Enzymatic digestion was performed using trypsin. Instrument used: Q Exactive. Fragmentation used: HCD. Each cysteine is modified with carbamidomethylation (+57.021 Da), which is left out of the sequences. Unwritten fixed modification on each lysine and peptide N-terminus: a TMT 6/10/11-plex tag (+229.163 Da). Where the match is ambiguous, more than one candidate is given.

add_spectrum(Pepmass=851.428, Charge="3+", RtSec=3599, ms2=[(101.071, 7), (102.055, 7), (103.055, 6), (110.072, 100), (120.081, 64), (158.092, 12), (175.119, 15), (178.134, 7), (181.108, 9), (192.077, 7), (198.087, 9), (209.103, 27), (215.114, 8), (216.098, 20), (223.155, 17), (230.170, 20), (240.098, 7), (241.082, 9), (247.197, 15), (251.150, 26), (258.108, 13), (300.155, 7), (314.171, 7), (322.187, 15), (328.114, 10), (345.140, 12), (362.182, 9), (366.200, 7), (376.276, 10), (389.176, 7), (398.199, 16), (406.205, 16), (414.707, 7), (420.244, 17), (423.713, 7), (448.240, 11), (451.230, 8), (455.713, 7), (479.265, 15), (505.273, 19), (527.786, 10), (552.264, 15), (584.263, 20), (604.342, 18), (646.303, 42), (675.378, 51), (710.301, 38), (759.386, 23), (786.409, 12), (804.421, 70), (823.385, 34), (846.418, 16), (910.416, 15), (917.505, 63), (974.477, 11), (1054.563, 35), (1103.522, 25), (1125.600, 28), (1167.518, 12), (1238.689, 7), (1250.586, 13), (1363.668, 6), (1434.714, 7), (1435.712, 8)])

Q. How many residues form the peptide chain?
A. 20 residues.

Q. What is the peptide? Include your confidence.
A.
* W[+31.9898]M[+15.9949]DISQEFIAHLEAVVSSGR: 0.90

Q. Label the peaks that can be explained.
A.
imm Q 101.071
imm E 102.055
imm H 110.072
imm F 120.081
y1-NH3 158.092
y1 175.119
internal AH-CO 181.108
internal SQ-H2O 198.087
internal AH 209.103
y2-NH3 215.114
internal SQ 216.098
internal HL-CO 223.155
intact tag 230.170
internal QE-H2O 240.098
internal HL 251.150
internal QE 258.108
internal EAV 300.155
internal LEA 314.171
internal IAH 322.187
internal SQE 345.140
y4-NH3 389.176
y4 406.205
a1 420.244
b1 448.240
internal AHLE 451.230
y5 505.273
y10^2 527.786
y6 604.342
b3-CH4SO 646.303
y7 675.378
b3 710.301
b4-CH4SO 759.386
y8-H2O 786.409
y8 804.421
b4 823.385
b5-CH4SO 846.418
b5 910.416
y9 917.505
b6-CH4SO 974.477
y10 1054.563
b7-CH4SO 1103.522
y11 1125.600
b7 1167.518
y12 1238.689
b8-CH4SO 1250.586
b9-CH4SO 1363.668
b10-CH4SO 1434.714
b10-CH4SO+i 1435.712

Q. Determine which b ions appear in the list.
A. b1, b3, b4, b5 and b7.

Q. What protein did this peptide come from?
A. Ryanodine receptor 1 (Ryr1, E9PZQ0), residues 2967 to 2986.